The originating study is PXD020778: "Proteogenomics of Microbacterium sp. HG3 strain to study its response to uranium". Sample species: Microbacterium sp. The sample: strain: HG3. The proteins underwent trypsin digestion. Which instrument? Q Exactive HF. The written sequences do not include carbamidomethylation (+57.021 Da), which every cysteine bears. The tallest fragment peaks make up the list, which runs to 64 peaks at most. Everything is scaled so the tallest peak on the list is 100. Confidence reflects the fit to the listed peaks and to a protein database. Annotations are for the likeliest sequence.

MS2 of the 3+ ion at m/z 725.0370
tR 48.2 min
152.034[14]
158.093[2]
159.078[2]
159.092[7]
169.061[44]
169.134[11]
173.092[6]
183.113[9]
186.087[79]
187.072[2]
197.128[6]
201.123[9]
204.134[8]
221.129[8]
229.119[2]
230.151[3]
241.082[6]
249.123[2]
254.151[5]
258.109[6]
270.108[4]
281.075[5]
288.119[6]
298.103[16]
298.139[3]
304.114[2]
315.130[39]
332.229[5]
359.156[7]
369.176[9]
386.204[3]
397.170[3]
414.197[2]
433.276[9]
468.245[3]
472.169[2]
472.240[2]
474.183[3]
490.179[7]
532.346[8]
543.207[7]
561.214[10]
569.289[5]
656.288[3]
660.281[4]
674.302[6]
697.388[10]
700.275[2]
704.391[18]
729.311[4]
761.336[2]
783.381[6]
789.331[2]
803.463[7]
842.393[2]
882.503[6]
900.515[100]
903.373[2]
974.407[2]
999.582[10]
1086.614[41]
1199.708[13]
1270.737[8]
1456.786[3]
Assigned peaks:
- 204.134: y2 +GK
- 332.229: y3 +K
- 433.276: y4 +T
- 532.346: y5 +V
- 704.391: y7 +GD
- 803.463: y8 +V
- 900.515: y9 +P
- 999.582: y10 +V
- 1086.614: y11 +S
- 1199.708: y12 +I
- 1270.737: y13 +A
- 1456.786: y15 +GE
- 186.087: b2 +GQ
- 315.130: b3 +E
- 414.197: b4 +V
- 903.373: b9
- 974.407: b10 +A
- 882.503: y9-H2O
- 169.061: b2-NH3
- 298.103: b3-NH3
- 397.170: b4-NH3
- 700.275: b7-NH3
- 158.093: a2
- 386.204: a4
- 159.078: int(TG)
- 169.134: int(VP-CO)
- 183.113: int(IS-H2O)
- 187.072: int(GE)
- 197.128: int(VP)
- 201.123: int(IS)
- 229.119: int(EV)
- 230.151: int(TK)
- 254.151: int(PVG)
- 258.109: int(QE)
- 270.108: int(TGE-H2O)
- 288.119: int(TGE)
- 304.114: int(SDT)
- 359.156: int(TGEA)
- 369.176: int(PVGD)
- 468.245: int(PVGDV)
- 569.289: int(PVGDVT)
Best hit: GQEVSDTGEAISVPVGDVTKGK
Posterior probability: 99%
Formula: C91H153N25O36
Theoretical neutral mass: 2172.0910 Da
Precursor mass error: -0.8 ppm
Cleavages seen: 15 of 21
Order not shown by the fragments: G1-Q2, S5-T7, G8-E9, G16-D17, G21-K22